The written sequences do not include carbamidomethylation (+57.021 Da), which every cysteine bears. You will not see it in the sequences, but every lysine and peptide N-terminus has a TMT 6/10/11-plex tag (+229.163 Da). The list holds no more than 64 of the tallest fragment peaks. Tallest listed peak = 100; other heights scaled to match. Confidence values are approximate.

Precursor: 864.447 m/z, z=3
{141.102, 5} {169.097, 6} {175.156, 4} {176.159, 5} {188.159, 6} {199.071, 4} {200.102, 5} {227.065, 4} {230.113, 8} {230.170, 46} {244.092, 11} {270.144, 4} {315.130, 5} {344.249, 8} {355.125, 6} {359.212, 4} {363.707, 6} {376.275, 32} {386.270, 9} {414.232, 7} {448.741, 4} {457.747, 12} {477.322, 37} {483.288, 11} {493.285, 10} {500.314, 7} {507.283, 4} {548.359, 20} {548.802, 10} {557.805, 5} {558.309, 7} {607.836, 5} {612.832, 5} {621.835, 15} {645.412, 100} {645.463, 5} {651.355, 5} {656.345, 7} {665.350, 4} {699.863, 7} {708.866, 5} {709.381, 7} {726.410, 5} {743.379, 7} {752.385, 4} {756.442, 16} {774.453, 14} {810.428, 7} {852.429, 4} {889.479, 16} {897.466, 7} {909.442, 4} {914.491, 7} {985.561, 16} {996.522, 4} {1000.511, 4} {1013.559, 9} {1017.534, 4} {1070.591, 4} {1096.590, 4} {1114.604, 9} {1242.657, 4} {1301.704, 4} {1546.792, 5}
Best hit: RNPETSVTQSSSAQDEPATK
Probability correct: 99%
PTMs: only the fixed ones
Theoretical neutral mass: 2590.3240 Da
Intensity explained: 87%
Backbone bonds with an ion: 18 of 19
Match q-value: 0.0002
Source protein: Pre-mRNA-splicing factor CWC22 homolog (CWC22, Q9HCG8)
Protein positions: 97-116
Protein's organism: Homo sapiens
Order not fixed by the main ion series: P3-E4
Fragment ions:
  141.10 int(PA-CO)
  169.10 int(PA)
  200.10 int(AQ)
  230.11 int(TQ)
  230.17 intact tag
  244.09 int(QD)
  270.14 int(PAT)
  315.13 int(AQD)
  363.71 b4²⁺
  376.28 y1
  386.27 b1
  414.23 b5²⁺
  448.74 b6-H2O²⁺
  457.75 b6²⁺
  477.32 y2
  483.29 b2-NH3
  500.31 b2
  507.28 b7²⁺
  548.36 y3
  548.80 b8-H2O²⁺
  557.81 b8²⁺
  558.31 b8²⁺ isotope
  612.83 b9-H2O²⁺
  621.84 b9²⁺
  645.41 y4
  656.35 b10-H2O²⁺
  665.35 b10²⁺
  699.86 b11-H2O²⁺
  708.87 b11²⁺
  709.38 b4-NH3
  726.41 b4
  743.38 b12-H2O²⁺
  752.39 b12²⁺
  756.44 y5-H2O
  774.45 y5
  810.43 b5-NH3
  889.48 y6
  897.47 b6-NH3
  909.44 b15²⁺
  914.49 b6
  985.56 a7
  996.52 b7-NH3
  1000.51 y7-NH3
  1013.56 b7
  1017.53 y7
  1096.59 b8-H2O
  1114.60 b8
  1242.66 b9

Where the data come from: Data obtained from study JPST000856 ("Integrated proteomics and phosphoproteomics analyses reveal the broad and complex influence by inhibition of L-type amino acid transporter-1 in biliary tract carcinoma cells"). Sample from Homo sapiens. Recorded for this sample: strain: KKU-213; material: biliary tract cancer cells; extract: whole proteome. Cleaved with trypsin. Data were collected on Q Exactive.